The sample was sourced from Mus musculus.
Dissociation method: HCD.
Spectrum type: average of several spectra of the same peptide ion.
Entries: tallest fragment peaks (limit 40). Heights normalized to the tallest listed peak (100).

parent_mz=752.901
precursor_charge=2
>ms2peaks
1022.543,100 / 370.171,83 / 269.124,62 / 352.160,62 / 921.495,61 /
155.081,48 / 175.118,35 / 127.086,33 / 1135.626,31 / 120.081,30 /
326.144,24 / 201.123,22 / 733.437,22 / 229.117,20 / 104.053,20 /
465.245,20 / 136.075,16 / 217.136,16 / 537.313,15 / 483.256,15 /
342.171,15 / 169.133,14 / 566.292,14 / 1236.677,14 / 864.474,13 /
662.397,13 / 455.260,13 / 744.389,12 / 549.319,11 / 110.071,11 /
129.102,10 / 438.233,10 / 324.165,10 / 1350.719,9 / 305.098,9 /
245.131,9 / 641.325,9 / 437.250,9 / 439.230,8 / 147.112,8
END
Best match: PGNTLSAMSFKVPR (near certain)
Mods: none; Calculated monoisotopic mass: 1503.7868 Da; Backbone bonds with an ion: 7 of 13; Residues whose order the peaks leave open: P1-G2, S6-A7, S9-P13
Peak annotations: 104.05 -> imm M, 120.08 -> imm F, 127.09 -> a2, 155.08 -> b2, 175.12 -> y1, 201.12 -> internal LS, 269.12 -> b3, 342.17 -> a4, 352.16 -> b4-H2O, 370.17 -> b4, 455.26 -> a5, 465.25 -> b5-H2O, 483.26 -> b5, 641.33 -> b7, 733.44 -> y6, 744.39 -> prec-NH3²⁺, 864.47 -> y7, 1022.54 -> y9, 1135.63 -> y10, 1236.68 -> y11, 1350.72 -> y12